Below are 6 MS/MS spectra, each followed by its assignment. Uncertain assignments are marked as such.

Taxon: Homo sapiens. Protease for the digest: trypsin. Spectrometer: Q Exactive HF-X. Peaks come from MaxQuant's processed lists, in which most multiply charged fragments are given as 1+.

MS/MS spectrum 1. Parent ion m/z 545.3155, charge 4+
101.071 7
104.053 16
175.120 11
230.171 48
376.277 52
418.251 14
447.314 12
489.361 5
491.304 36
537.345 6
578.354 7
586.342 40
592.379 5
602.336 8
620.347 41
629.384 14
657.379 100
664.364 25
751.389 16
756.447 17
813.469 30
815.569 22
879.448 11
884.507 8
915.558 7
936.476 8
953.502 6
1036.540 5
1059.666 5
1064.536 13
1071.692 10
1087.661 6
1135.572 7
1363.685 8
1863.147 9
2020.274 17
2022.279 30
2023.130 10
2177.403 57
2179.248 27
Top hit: [TMT6plex]-RYDGSQQALDLK[TMT6plex]GLR (strong)
Chemical formula: C89[13C]8H162N26[15N]2O28
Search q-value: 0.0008
Interpreted peaks:
101.071 7 imm(Q)
104.053 16 ?
175.120 11 y1
230.171 48 tag ion
376.277 52 ?
418.251 14 ?
447.314 12 ?
489.361 5 ?
491.304 36 ?
537.345 6 ?
578.354 7 ?
586.342 40 ?
592.379 5 ?
602.336 8 ?
620.347 41 ?
629.384 14 ?
657.379 100 ?
664.364 25 b3
751.389 16 ?
756.447 17 ?
813.469 30 ?
815.569 22 y5
879.448 11 ?
884.507 8 ?
915.558 7 ?
936.476 8 b6
953.502 6 ?
1036.540 5 a7
1059.666 5 ?
1064.536 13 b7
1071.692 10 ?
1087.661 6 ?
1135.572 7 b8
1363.685 8 b10
1863.147 9 ?
2020.274 17 ?
2022.279 30 ?
2023.130 10 ?
2177.403 57 ?
2179.248 27 ?

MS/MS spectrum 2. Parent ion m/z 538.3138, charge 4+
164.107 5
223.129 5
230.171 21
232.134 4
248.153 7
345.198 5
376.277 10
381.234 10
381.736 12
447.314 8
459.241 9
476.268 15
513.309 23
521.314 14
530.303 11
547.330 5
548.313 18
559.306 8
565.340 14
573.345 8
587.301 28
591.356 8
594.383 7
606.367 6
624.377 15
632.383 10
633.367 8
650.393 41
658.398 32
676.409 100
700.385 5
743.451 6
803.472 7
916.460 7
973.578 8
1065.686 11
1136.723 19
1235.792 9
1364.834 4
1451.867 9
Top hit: [TMT6plex]-LVLDGNLLNNHGLGDK[TMT6plex] (weak)
Interpreted peaks:
164.107 5 ?
223.129 5 ?
230.171 21 tag ion
232.134 4 ?
248.153 7 ?
345.198 5 ?
376.277 10 y1
381.234 10 ?
381.736 12 ?
447.314 8 ?
459.241 9 ?
476.268 15 y7-H2O++
513.309 23 ?
521.314 14 ?
530.303 11 y3-H2O
547.330 5 ?
548.313 18 y3
559.306 8 ?
565.340 14 ?
573.345 8 ?
587.301 28 ?
591.356 8 ?
594.383 7 ?
606.367 6 ?
624.377 15 ?
632.383 10 ?
633.367 8 ?
650.393 41 ?
658.398 32 ?
676.409 100 ?
700.385 5 ?
743.451 6 ?
803.472 7 ?
916.460 7 ?
973.578 8 ?
1065.686 11 ?
1136.723 19 ?
1235.792 9 ?
1364.834 4 ?
1451.867 9 ?

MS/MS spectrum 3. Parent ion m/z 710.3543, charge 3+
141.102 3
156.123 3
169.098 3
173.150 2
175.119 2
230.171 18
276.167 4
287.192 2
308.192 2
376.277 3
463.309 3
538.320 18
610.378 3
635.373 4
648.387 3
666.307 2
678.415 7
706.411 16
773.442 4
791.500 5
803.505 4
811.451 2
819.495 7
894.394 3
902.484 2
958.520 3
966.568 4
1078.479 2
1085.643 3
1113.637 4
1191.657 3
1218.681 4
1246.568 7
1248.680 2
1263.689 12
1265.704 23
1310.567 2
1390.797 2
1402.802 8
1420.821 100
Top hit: [TMT6plex]-GPPGPALPATM[Oxidation]NNSSSETR (very strong)
Chemical formula: C85[13C]4H146N25[15N]O32S
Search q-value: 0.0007
Interpreted peaks:
141.102 3 ?
156.123 3 ?
169.098 3 ?
173.150 2 ?
175.119 2 y1
230.171 18 tag ion
276.167 4 y2
287.192 2 b1
308.192 2 ?
376.277 3 ?
463.309 3 ?
538.320 18 b4
610.378 3 ?
635.373 4 b5
648.387 3 ?
666.307 2 y6
678.415 7 a6
706.411 16 b6
773.442 4 ?
791.500 5 a7
803.505 4 ?
811.451 2 ?
819.495 7 b7
894.394 3 y8
902.484 2 ?
958.520 3 ?
966.568 4 ?
1078.479 2 y10-CH4SO
1085.643 3 ?
1113.637 4 ?
1191.657 3 ?
1218.681 4 ?
1246.568 7 y12-CH4SO
1248.680 2 ?
1263.689 12 ?
1265.704 23 ?
1310.567 2 y12
1390.797 2 ?
1402.802 8 ?
1420.821 100 ?

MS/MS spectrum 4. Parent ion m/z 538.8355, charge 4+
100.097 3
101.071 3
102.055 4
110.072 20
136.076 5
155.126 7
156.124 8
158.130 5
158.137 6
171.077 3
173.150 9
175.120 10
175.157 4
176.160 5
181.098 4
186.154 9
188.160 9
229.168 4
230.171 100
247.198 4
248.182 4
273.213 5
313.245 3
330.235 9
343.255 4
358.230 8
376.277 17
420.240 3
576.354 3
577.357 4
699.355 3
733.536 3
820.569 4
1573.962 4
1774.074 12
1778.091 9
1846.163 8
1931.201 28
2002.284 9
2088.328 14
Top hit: [TMT6plex]-QM[Oxidation]EEVK[TMT6plex]ISK[TMT6plex]K[TMT6plex] (strong)
Chemical formula: C84[13C]16H174N18[15N]4O26S
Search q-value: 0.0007
Interpreted peaks:
100.097 3 ?
101.071 3 imm(Q)
102.055 4 imm(E)
110.072 20 ?
136.076 5 ?
155.126 7 ?
156.124 8 ?
158.130 5 ?
158.137 6 ?
171.077 3 ?
173.150 9 ?
175.120 10 ?
175.157 4 ?
176.160 5 ?
181.098 4 ?
186.154 9 ?
188.160 9 ?
229.168 4 ?
230.171 100 tag ion
247.198 4 ?
248.182 4 ?
273.213 5 ?
313.245 3 ?
330.235 9 a1
343.255 4 ?
358.230 8 b1
376.277 17 y1
420.240 3 ?
576.354 3 ?
577.357 4 ?
699.355 3 b4-CH4SO
733.536 3 y2
820.569 4 y3
1573.962 4 ?
1774.074 12 ?
1778.091 9 y9-NH3
1846.163 8 ?
1931.201 28 ?
2002.284 9 ?
2088.328 14 ?

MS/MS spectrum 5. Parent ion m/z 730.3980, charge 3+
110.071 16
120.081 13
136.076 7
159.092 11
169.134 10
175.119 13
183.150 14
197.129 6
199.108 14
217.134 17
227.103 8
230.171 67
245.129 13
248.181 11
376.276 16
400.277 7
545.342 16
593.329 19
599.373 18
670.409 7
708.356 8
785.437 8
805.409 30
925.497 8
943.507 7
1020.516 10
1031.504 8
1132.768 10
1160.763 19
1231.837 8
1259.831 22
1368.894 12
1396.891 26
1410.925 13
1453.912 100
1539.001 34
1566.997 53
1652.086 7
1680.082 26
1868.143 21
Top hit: [TMT6plex]-GLAQADGTLITC[Carbamidomethyl]VDSGILR (strong)
Chemical formula: C90[13C]4H162N25[15N]O31S
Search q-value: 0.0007
Interpreted peaks:
110.071 16 ?
120.081 13 ?
136.076 7 ?
159.092 11 ?
169.134 10 ?
175.119 13 y1
183.150 14 ?
197.129 6 ?
199.108 14 ?
217.134 17 ?
227.103 8 ?
230.171 67 tag ion
245.129 13 ?
248.181 11 ?
376.276 16 ?
400.277 7 b2
545.342 16 y5
593.329 19 ?
599.373 18 b4
670.409 7 b5
708.356 8 ?
785.437 8 b6
805.409 30 ?
925.497 8 b8-H2O
943.507 7 b8
1020.516 10 y9
1031.504 8 ?
1132.768 10 ?
1160.763 19 ?
1231.837 8 ?
1259.831 22 ?
1368.894 12 ?
1396.891 26 ?
1410.925 13 ?
1453.912 100 ?
1539.001 34 ?
1566.997 53 ?
1652.086 7 ?
1680.082 26 ?
1868.143 21 ?

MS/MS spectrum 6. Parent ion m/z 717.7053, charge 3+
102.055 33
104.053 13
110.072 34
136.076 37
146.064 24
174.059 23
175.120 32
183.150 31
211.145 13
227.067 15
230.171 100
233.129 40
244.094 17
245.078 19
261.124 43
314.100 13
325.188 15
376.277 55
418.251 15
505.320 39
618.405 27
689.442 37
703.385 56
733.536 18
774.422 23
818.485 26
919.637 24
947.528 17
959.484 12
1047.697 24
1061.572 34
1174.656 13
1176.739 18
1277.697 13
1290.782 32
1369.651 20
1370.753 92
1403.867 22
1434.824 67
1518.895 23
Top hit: [Acetyl]-MEDSQDLNEQSVK[TMT6plex]K[TMT6plex] (very strong)
Chemical formula: C84[13C]8H153N21[15N]2O33S
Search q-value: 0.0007
Interpreted peaks:
102.055 33 imm(E)
104.053 13 imm(M)
110.072 34 ?
136.076 37 ?
146.064 24 a1
174.059 23 b1
175.120 32 ?
183.150 31 ?
211.145 13 ?
227.067 15 ?
230.171 100 tag ion
233.129 40 ?
244.094 17 ?
245.078 19 ?
261.124 43 ?
314.100 13 ?
325.188 15 ?
376.277 55 y1
418.251 15 ?
505.320 39 ?
618.405 27 ?
689.442 37 ?
703.385 56 ?
733.536 18 y2
774.422 23 ?
818.485 26 ?
919.637 24 y4
947.528 17 ?
959.484 12 ?
1047.697 24 y5
1061.572 34 ?
1174.656 13 ?
1176.739 18 y6
1277.697 13 ?
1290.782 32 y7
1369.651 20 ?
1370.753 92 ?
1403.867 22 y8
1434.824 67 ?
1518.895 23 y9